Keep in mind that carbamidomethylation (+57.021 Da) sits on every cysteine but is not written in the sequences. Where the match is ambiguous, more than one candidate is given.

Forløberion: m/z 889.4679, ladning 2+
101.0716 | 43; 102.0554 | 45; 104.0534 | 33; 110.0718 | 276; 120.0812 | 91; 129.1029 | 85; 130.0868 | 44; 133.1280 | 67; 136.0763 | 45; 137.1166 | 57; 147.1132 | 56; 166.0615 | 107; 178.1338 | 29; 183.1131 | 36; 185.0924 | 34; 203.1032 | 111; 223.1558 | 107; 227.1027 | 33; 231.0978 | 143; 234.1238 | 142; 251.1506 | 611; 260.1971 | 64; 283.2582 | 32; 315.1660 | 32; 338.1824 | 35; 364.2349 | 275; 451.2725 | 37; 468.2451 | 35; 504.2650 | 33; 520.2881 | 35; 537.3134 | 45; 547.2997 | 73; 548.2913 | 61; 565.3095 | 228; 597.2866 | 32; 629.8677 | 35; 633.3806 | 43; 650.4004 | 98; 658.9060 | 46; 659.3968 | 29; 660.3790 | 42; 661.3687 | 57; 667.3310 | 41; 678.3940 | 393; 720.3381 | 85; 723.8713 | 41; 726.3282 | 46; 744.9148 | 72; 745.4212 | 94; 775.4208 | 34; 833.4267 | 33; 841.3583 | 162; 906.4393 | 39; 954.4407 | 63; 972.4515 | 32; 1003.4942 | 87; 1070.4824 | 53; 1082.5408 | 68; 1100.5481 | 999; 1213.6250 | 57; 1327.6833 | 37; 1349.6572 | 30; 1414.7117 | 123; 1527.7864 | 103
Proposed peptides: {"LHLSNIPPSVSEEDLK": "99%"}
Mods: none
Theoretical neutral mass: 1776.9258 Da
Explained intensity: 70%
Species: Homo sapiens
Order not shown by the fragments: L1-H2, S9-V10, S11-E12, E13-D14
Fragment assignments: 1100.5481 is y(10), 251.1506 is b(2), 678.3940 is b(6), 110.0718 is immonium H, 364.2349 is b(3), 565.3095 is b(5), 1414.7117 is y(13), 223.1558 is a(2), 1527.7864 is y(14), 650.4004 is a(6), 1003.4942 is y(9), 720.3381 is y(6), 129.1029 is y(1)-H2O, 547.2997 is b(5)-H2O, 1082.5408 is y(10)-H2O, 260.1971 is y(2), 548.2913 is b(5)-NH3, 661.3687 is b(6)-NH3, 1213.6250 is y(11), 147.1132 is y(1), 537.3134 is a(5), 102.0554 is immonium E, 130.0868 is y(1)-NH3, 660.3790 is b(6)-H2O, 906.4393 is y(8), 1327.6833 is y(12), 451.2725 is b(4), 468.2451 is int(PPSVS), 338.1824 is int(HLS), 185.0924 is int(PS), 504.2650 is y(4), 315.1660 is int(LSN), 597.2866 is int(PPSVSE)

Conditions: The sample analysed here came from Homo sapiens. Recorded for this sample: material: cultured cells; method: SILAC triplex (light, medium, heavy), Q Exactive HCD DDA; mixed cell types: embryonic stem cells, embryonic stem cell-derived MSC, bone marrow-derived MSC; extract: chromatin-bound protein fraction; fraction: 3. These are HCD spectra.